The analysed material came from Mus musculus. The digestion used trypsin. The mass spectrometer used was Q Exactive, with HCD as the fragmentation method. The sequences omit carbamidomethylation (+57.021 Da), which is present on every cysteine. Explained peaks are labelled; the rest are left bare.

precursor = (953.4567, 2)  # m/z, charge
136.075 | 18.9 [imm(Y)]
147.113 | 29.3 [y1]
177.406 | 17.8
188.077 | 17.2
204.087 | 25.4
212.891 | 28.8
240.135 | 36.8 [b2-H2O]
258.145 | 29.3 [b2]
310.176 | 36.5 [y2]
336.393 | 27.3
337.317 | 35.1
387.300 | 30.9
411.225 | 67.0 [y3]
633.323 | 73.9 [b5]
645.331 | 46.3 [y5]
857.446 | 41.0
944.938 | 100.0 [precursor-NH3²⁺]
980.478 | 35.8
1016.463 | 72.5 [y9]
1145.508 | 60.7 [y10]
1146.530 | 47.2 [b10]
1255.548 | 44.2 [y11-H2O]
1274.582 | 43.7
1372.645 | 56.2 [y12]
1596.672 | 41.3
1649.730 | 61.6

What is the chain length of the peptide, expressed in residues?
Its length is 16 residues.

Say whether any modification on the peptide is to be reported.
No, nothing to report.

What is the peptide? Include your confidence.
KEEFVQEGAQDAYTYK
ID confidence: high, 99%

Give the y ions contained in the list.
y1, y2, y3, y5, y9, y10 and y12.

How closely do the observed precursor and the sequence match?
Calc. m/z 953.4469, error +10.3 ppm.